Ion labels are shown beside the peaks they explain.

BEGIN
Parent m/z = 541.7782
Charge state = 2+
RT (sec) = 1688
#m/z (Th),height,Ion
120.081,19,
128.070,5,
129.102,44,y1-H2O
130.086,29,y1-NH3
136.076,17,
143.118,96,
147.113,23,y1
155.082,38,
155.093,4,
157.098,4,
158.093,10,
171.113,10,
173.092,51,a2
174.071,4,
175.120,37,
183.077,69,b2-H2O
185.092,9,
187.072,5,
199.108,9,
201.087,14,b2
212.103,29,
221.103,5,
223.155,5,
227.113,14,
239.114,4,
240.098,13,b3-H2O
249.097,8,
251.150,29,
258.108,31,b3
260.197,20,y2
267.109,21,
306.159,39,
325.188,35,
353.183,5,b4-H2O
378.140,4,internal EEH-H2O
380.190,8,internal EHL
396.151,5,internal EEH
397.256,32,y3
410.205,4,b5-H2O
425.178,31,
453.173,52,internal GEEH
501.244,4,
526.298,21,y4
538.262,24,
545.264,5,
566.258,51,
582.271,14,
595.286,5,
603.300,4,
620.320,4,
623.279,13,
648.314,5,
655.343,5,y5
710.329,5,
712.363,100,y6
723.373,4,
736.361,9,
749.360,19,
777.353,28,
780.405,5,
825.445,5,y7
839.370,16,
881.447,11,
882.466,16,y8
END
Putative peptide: EAGIGEEHLK
Estimated confidence: 99%
Lower-ranked matches: none in contention
PTMs: none; Formula: C46H75N13O17; Theoretical neutral mass: 1081.5404 Da; Bond coverage: 8 of 9; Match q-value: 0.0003; Protein: Alcohol dehydrogenase, iron-containing (TDE_1915, Q73LF0); Measured neutral mass: 1081.542 Da
Likely co-fragmented peptide: SREQFEMR/2 at m/z 541.76, with 175.120 y1 | 306.159 y2 | 501.244 b4 | 582.271 y4 | 648.314 b5 | 710.329 y5 | 777.353 b6 | 839.370 y6

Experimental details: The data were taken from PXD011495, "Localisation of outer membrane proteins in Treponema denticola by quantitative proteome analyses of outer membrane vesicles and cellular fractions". The sample was obtained from Treponema denticola ATCC 35405. Recorded for this sample: strain: ATCC 35405. The enzyme used for digestion was trypsin. Tandem mass spectra were obtained on Q Exactive by means of HCD fragmentation.